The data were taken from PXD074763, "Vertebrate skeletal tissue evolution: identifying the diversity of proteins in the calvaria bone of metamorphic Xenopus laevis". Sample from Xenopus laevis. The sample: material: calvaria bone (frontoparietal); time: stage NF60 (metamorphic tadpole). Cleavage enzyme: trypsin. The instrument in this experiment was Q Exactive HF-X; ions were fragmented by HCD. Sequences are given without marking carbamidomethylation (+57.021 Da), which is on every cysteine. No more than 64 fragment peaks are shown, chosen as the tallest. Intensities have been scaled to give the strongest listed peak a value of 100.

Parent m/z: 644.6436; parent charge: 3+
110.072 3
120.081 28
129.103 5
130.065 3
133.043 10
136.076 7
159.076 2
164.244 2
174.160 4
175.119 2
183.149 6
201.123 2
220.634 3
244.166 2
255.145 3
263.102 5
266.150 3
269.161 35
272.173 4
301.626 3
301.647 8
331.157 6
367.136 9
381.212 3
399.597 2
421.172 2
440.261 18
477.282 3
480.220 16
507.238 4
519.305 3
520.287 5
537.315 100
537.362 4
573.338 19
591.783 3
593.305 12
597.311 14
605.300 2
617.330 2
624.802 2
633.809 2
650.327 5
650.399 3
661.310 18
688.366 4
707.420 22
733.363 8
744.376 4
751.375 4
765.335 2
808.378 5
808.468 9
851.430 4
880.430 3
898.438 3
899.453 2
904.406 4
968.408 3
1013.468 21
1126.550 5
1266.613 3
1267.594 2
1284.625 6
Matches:
* APISTFAYLCFPNM(ox)QR: likely
* APLSTFAYLCFPNM(ox)QR: long shot
These differ only by I and L, which have the same mass.
Precursor neutral mass: 1930.909 Da
Assigned peaks under the best match: {"120.081": "immonium F", "661.310": "y5", "597.311": "y5-CH4SO", "133.043": "immonium C(cam)", "136.076": "immonium Y", "331.157": "y5 2+", "808.378": "y6", "688.366": "b7", "744.376": "y6-CH4SO", "851.430": "b8", "904.406": "y7-CH4SO", "968.408": "y7", "617.330": "b6", "175.119": "y1"}
Further peaks fit a co-eluting peptide: DNHLLGTFDLTGIPPAPR (3+), giving y2 272.173, b3 367.136, y4 440.261, b4 480.220, y5 537.315, b5 593.305, b6 650.327, y6 650.399, y7 707.420, b7 751.375, y8 808.468, b8 898.438, b9 1013.468, b10 1126.550, b12 1284.625